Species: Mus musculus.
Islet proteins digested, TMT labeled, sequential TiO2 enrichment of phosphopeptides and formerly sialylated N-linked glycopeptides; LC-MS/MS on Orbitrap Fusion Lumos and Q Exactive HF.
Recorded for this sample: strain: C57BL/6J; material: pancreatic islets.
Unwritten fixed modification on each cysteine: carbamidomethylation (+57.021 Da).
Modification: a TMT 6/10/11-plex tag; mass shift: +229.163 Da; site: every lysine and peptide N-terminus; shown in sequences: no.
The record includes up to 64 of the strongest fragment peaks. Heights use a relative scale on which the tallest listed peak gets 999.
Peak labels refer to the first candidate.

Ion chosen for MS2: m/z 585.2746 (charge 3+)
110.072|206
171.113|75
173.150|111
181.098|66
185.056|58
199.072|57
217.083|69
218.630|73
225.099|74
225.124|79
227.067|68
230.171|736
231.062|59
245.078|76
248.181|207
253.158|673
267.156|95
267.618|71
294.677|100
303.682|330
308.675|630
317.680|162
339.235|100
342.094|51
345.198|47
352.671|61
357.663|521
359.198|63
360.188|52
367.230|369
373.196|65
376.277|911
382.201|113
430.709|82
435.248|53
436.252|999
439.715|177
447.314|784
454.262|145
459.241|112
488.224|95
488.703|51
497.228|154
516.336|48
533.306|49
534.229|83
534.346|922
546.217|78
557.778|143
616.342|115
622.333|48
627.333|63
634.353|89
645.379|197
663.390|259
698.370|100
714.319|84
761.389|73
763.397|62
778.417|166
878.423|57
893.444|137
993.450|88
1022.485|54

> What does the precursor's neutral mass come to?
With 1.00728 as the proton mass, (m/z − 1.00728) × 3 = 1752.802 Da.

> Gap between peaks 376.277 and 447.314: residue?
Spacing 71.037 -> alanine (A), residue mass 71.037.

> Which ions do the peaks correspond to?
436.25 b2-H3PO4
534.35 y3
376.28 y1
447.31 y2
230.17 tag ion
357.66 b4-H2O²⁺
367.23 b1
663.39 y4
110.07 immonium H
645.38 y4-H2O
439.72 b6-H3PO4²⁺
778.42 y5
317.68 b4-H3PO4²⁺
497.23 b7-H3PO4²⁺
893.44 y6
382.20 b5-H3PO4²⁺
339.24 a1
267.16 b3-H3PO4²⁺
634.35 b4-H3PO4
993.45 b7-H3PO4
714.32 b4-H2O
534.23 b2
546.22 b7²⁺
245.08 ED internal
761.39 y5-NH3
218.63 b2-H3PO4²⁺
267.62 b2²⁺
217.08 ES internal
227.07 ED-H2O internal
763.40 b5-H3PO4
231.06 DD internal
199.07 ES-H2O internal
878.42 b6-H3PO4
1022.49 y7
488.70 b6²⁺
533.31 b3-H3PO4
516.34 y3-H2O

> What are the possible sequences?
HS[Phospho]PTEDDESAK [0.98]

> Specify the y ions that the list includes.
y1, y2, y3, y4, y5, y6 and y7.